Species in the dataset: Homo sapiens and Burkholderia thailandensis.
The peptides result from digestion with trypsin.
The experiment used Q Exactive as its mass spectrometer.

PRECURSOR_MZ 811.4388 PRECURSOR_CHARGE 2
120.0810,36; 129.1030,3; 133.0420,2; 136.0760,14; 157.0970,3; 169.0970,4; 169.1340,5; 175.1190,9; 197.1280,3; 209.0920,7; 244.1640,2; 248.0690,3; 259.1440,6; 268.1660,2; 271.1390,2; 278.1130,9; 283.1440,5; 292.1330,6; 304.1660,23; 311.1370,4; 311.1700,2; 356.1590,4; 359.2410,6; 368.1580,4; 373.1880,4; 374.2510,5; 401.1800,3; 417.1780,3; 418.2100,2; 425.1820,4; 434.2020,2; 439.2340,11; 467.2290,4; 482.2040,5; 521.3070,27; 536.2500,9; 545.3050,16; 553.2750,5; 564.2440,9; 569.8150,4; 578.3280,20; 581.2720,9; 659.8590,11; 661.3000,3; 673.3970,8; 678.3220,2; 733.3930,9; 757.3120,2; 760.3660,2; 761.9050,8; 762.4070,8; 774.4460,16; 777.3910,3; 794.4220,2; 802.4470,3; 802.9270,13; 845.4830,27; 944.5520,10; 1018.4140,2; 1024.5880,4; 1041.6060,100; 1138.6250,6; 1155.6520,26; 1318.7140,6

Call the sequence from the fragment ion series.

The precursor at m/z 811.4388 with charge 2+ has a neutral mass of 1620.863 Da.

y ions, from the C-terminus, starting at water plus a proton (19.018):
y1 175.1190: +156.1012 = R
y3 359.2410: +184.1220 = tentatively A + L/I, order unknown
y? 545.3050: +186.0640 = tentatively W, or A + D, or E + G, order unknown
y? 673.3970: +128.0920 = K
y? 774.4460: +101.0490 = T
y? 845.4830: +71.0370 = A
y? 944.5520: +99.0690 = V
y? 1041.6060: +97.0540 = P
y? 1155.6520: +114.0460 = N
y? 1318.7140: +163.0620 = Y
Gap between the last y ion and the whole peptide (MH+): 303.16 = tentatively F + R, or M(+15.99) + R, order unknown

Reading from the N-terminal end, the b series starts at a proton (1.007):
b? 157.0970: +156.0897 = tentatively R, or G + V, order unknown
b? 304.1660: +147.0690 = F
b? 467.2290: +163.0630 = Y
b? 581.2720: +114.0430 = N
b? 678.3220: +97.0500 = P
b? 777.3910: +99.0690 = V

Sequence with mass gaps: {156.0897}FYNPVATK{186.0640}{184.1220}R.

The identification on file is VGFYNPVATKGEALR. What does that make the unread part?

156.0897: VG, 156.090 by calculation
186.0640: GE, 186.064 by calculation
184.1220: AL, 184.121 by calculation
Peptide mass: 1620.862 Da (calculated).

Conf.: 99%
Annotated peaks:
mz,ion
120.0810,F immonium
129.1030,a2
136.0760,Y immonium
157.0970,b2
169.1340,internal-PV-CO
175.1190,y1
197.1280,internal-PV
268.1660,internal-PVA
278.1130,internal-YN
283.1440,internal-FY-CO
304.1660,b3
311.1370,internal-FY
311.1700,internal-NPV
359.2410,y3
368.1580,internal-GFY
425.1820,internal-FYN
439.2340,a4
467.2290,b4
482.2040,internal-GFYN
521.3070,y10^2
545.3050,y5
553.2750,a5
564.2440,b5-NH3
569.8150,y11-NH3^2
578.3280,y11^2
581.2720,b5
659.8590,y12^2
661.3000,b6-NH3
673.3970,y6
678.3220,b6
733.3930,y13^2
760.3660,b7-NH3
761.9050,y14^2
762.4070,y14^2 iso1
774.4460,y7
777.3910,b7
802.9270,prec-NH3^2
845.4830,y8
944.5520,y9
1024.5880,y10-NH3
1041.6060,y10
1138.6250,y11-NH3
1155.6520,y11
1318.7140,y12